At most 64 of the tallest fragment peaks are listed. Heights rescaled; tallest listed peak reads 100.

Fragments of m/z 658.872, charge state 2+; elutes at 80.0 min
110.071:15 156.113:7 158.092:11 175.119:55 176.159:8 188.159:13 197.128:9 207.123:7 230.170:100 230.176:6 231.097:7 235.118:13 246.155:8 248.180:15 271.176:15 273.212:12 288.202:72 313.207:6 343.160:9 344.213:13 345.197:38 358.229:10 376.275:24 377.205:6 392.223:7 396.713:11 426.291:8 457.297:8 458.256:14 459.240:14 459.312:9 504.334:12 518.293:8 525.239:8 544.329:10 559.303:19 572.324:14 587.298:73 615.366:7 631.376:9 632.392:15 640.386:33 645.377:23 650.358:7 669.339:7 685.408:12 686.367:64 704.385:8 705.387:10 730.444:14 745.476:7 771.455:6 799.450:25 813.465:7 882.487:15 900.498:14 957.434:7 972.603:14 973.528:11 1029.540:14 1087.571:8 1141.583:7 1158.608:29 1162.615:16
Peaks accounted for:
mz,ion
158.092,y1-NH3
175.119,y1
230.170,tag ion
271.176,y2-NH3
288.202,y2
344.213,b1
458.256,b2
559.303,a3
587.298,b3
650.358,precursor-NH3++
730.444,y6
973.528,y8
1029.540,b7
Rank 1: [+229.1629]-NNEEVTLIR
Chance of being right: 0.55
Lower-ranked matches: [+229.1629]-NNEVETLIR (0.35)
Two adjacent residues could be the other way round.
Neutral mass: 1315.729 Da

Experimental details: Sample from Sus scrofa domesticus. Sample details: material: lung tissue; tmt mix: control and hydrogen sulfide inhalation lung samples; fraction: fraction 4. Protein digestion was performed with trypsin. Which instrument and fragmentation? Orbitrap Fusion Lumos and HCD.